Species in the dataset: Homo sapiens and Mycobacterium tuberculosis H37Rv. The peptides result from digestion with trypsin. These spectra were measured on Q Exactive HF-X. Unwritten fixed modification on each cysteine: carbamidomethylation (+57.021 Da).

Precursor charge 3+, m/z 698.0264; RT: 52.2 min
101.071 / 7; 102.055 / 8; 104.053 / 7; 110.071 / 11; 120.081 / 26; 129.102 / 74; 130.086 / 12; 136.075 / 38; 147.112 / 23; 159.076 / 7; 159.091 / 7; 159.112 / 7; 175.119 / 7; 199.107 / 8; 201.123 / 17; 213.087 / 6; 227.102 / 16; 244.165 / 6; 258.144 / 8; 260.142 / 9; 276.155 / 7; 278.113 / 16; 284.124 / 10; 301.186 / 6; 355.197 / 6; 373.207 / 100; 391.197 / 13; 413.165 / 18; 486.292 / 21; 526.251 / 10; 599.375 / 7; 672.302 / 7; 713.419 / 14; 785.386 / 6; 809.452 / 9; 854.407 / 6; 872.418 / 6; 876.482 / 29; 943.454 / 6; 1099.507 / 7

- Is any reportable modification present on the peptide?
  No.

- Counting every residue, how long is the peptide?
  Its length is 19 residues.

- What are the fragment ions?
  147.112 y1, 276.155 y2, 373.207 y3, 486.292 y4, 599.375 y5, 713.419 y6, 876.482 y7, 260.142 b2, 672.302 b6, 785.386 b7, 872.418 b8, 943.454 b9, 129.102 y1-H2O, 130.086 y1-NH3, 258.144 y2-H2O, 355.197 y3-H2O, 854.407 b8-H2O, 1099.507 b11-H2O, 159.076 int(SA), 199.107 int(PE-CO), 201.123 int(LS), 213.087 int(PD), 227.102 int(PE), 278.113 int(YN), 284.124 int(PDA), 391.197 int(YNL), 413.165 int(PDAE), 526.251 int(PDAEL), 102.055 imm. E, 104.053 imm. M, 136.075 imm. Y

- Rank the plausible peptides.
  MKPDAELSASSVYNLLPEK
Certainty: secure, 99%
Also possible: none close

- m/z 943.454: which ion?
  You are looking at b9 at m/z 943.454, which corresponds to the first 9 residues (MKPDAELSA), charge 1+.

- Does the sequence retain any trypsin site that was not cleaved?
  Zero missed sites.

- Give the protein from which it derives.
  Alpha-2-macroglobulin (A2M, P01023, Homo sapiens), residues 607 to 625.

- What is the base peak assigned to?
  What appears at m/z 373.207 is y3, namely the last 3 residues (PEK), charge 1+.